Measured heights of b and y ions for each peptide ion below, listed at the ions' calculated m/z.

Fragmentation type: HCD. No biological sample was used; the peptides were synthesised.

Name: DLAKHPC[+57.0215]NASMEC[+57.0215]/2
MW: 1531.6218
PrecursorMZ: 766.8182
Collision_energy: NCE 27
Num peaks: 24
179.048 100 y1
229.118 26 b2
300.155 8 b3
308.091 43 y2
439.132 20 y3
504.240 9 b9²⁺
526.164 8 y4
547.756 19 b10²⁺
565.309 21 b5
597.201 5 y5
613.276 29 b11²⁺
617.244 5 y10²⁺
652.763 19 y11²⁺
677.798 88 b12²⁺
709.305 10 y12²⁺
822.393 7 b7
936.436 9 b8
968.327 42 y8
1007.473 23 b9
1094.505 27 b10
1105.386 13 y9
1225.545 44 b11
1233.481 8 y10
1354.588 39 b12

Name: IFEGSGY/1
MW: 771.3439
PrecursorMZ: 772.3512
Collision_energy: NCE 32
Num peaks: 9
182.081 34 y1
239.103 41 y2
261.160 100 b2
326.135 25 y3
383.156 17 y4
390.202 17 b3
447.224 8 b4
512.199 20 y5
659.267 10 y6

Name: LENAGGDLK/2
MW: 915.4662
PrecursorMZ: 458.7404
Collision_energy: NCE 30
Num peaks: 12
147.113 10 y1
243.134 42 b2
260.197 32 y2
280.656 1 y6²⁺
357.177 8 b3
375.224 4 y3
428.214 2 b4
432.245 8 y4
489.267 31 y5
560.304 28 y6
674.347 100 y7
803.389 35 y8

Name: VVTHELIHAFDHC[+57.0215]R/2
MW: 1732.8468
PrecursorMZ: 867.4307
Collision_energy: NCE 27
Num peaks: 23
175.119 11 y1
335.150 7 y2
437.251 16 b4
472.209 100 y3
566.293 49 b5
587.235 17 y4
649.309 9 y10²⁺
679.377 58 b6
717.838 45 y11²⁺
734.304 21 y5
768.362 91 y12²⁺
792.461 55 b7
805.341 62 y6
817.896 14 y13²⁺
929.520 23 b8
942.400 94 y7
1000.557 17 b9
1055.484 45 y8
1147.626 11 b10
1168.568 47 y9
1262.653 49 b11
1297.611 34 y10
1434.670 6 y11

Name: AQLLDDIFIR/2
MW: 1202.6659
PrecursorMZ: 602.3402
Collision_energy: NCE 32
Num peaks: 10
175.119 9 y1
200.103 86 b2
288.203 4 y2
313.187 24 b3
435.271 9 y3
548.355 25 y4
663.382 23 y5
778.409 56 y6
891.493 70 y7
1004.578 100 y8

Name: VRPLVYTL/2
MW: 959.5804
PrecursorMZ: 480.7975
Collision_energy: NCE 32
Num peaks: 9
132.102 16 y1
233.150 36 y2
256.177 7 b2
396.213 2 y3
415.250 3 b7²⁺
466.314 32 b4
565.382 100 b5
728.445 58 b6
829.493 13 b7

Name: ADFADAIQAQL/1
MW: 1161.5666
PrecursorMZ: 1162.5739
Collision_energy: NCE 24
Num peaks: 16
260.160 8 y2
331.198 6 y3
334.140 6 b3
405.177 10 b4
459.256 57 y4
520.204 17 b5
572.340 20 y5
591.241 75 b6
643.377 5 y6
704.325 100 b7
758.404 5 y7
829.441 2 y8
832.384 59 b8
903.421 95 b9
976.510 3 y9
1031.479 40 b10

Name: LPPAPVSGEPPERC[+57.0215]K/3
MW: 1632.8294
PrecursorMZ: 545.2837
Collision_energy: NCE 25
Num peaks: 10
211.144 17 b2
379.234 2 b4
393.700 11 y6²⁺
628.309 23 y11²⁺
663.827 4 y12²⁺
689.340 2 y5
712.354 100 y13²⁺
760.880 6 y14²⁺
786.393 6 y6
848.451 1 b9